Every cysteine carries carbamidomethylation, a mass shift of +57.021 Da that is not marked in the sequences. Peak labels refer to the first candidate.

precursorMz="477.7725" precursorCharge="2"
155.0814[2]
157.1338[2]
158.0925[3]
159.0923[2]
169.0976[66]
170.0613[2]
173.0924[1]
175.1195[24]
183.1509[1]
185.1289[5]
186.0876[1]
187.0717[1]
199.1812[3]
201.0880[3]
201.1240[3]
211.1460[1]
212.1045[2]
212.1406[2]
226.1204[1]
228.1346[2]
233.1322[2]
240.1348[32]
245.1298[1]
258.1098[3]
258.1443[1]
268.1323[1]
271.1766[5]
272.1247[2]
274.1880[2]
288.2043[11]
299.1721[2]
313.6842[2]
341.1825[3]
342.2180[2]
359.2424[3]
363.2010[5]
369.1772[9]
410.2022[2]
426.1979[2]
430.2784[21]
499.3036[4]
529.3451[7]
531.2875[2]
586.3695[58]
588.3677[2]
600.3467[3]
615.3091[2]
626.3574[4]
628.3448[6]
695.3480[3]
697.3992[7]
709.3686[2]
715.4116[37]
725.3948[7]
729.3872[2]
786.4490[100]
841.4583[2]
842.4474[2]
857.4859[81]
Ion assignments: 157.1338 is internal-AL-CO, 158.0925 is y1-NH3, 169.0976 is b2, 173.0924 is internal-AE-CO, 175.1195 is y1, 185.1289 is internal-AL, 187.0717 is internal-EG, 201.0880 is internal-AE, 212.1406 is a3, 228.1346 is internal-GVA, 240.1348 is b3, 258.1098 is internal-AEG, 271.1766 is y2-NH3, 272.1247 is internal-AAE, 288.2043 is y2, 299.1721 is internal-GVAA, 341.1825 is a4, 342.2180 is y3-NH3, 359.2424 is y3, 369.1772 is b4, 426.1979 is b5, 430.2784 is y4, 529.3451 is y5, 586.3695 is y6, 697.3992 is y7-H2O, 715.4116 is y7, 786.4490 is y8, 857.4859 is y9
Ranking:
- PAAEGVAALR, probability 0.99
Modified residues: none
Mass error: +1.1 ppm
Bond coverage: 9 of 9
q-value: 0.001
From protein: Uncharacterized protein (THAPSDRAFT_23205, B8C429)
Residues: 127-136

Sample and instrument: The sample: organism: Thalassiosira pseudonana; strain: CCMP1335; material: whole cells; treatment: cobalt added (no zinc); time: log phase; medium: EDTA-buffered trace metal seawater medium. The proteins were cleaved with trypsin. Instrument = Q Exactive.